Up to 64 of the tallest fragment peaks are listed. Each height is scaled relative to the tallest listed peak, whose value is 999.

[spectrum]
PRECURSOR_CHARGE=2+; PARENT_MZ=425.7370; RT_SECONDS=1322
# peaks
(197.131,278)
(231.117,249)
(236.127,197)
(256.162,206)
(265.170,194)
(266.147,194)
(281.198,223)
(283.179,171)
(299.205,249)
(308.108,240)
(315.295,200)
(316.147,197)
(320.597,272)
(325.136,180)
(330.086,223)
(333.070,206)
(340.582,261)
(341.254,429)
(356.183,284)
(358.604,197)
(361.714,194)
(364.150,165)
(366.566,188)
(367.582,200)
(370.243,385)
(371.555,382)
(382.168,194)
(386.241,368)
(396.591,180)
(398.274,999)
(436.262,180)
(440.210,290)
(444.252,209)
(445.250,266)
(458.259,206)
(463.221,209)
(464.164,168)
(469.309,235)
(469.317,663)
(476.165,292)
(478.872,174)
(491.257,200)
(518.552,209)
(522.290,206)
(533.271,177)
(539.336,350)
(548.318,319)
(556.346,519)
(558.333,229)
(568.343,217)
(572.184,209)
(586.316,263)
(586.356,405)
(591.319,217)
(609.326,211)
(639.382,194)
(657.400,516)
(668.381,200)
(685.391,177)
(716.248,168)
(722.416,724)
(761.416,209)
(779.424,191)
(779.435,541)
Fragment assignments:
341.25 → internal LKV
361.71 → y6^2
364.15 → y3-H2O
370.24 → b4
382.17 → y3
463.22 → y4-H2O
469.32 → b5
556.35 → b6
591.32 → y5-H2O
609.33 → y5
657.40 → a7
685.39 → b7
722.42 → y6
761.42 → y7-H2O
779.44 → y7
Best hit: AGLKVSEF
Confidence: confident, 99%
Modifications: none; Elemental formula: C39H63N9O12; Monoisotopic mass: 849.4596 Da; Precursor mass error: -0.2 ppm; Cleavages seen: 7 of 7; From protein: U3 small nucleolar RNA-associated protein 14 homolog A (Utp14a, Q640M1); Precursor neutral mass: 849.459 Da; Residues whose order the peaks leave open: none

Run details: Biological source: Mus musculus. Proteolytic digestion was not part of the sample preparation. What were the spectra measured on? timsTOF HT.